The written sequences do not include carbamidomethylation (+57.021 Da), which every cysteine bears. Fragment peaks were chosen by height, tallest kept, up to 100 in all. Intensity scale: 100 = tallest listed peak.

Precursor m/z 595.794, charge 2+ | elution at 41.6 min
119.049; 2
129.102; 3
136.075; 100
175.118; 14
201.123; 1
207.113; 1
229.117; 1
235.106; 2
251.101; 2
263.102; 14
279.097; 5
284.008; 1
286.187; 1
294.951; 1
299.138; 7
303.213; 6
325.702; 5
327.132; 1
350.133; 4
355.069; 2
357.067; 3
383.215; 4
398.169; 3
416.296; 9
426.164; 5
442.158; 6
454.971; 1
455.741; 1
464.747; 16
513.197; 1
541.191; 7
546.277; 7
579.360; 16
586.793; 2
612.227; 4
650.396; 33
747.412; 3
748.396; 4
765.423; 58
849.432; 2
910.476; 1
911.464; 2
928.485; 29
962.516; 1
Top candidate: [Acetyl]-GYYDAYLKR
Conf.: near certain, 99%
PTMs: acetylation on the N-terminus; Formula: C56H79N13O16; Backbone bonds with an ion: 8 of 8; Organism: Homo sapiens; Precursor neutral mass: 1189.573 Da
Fragment ions: imm(Y) at 136.075, y1+ at 175.118, a2+ at 235.106, int YD-CO at 251.101, b2+ at 263.102, int YD at 279.097, y2-NH3+ at 286.187, int YY-CO at 299.138, y2+ at 303.213, y5++ at 325.702, int YY at 327.132, int YDA at 350.133, y6++ at 383.215, a3+ at 398.169, y3+ at 416.296, b3+ at 426.164, int YYD at 442.158, y7-H2O++ at 455.741, y7++ at 464.747, a4+ at 513.197, b4+ at 541.191, y8++ at 546.277, y4+ at 579.360, p-H2O++ at 586.793, b5+ at 612.227, y5+ at 650.396, y6-H2O+ at 747.412, y6-NH3+ at 748.396, y6+ at 765.423, y7-H2O+ at 910.476, y7-NH3+ at 911.464, y7+ at 928.485

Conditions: Source species: Homo sapiens. The peptides result from digestion with trypsin. The peptide ions were fragmented by HCD.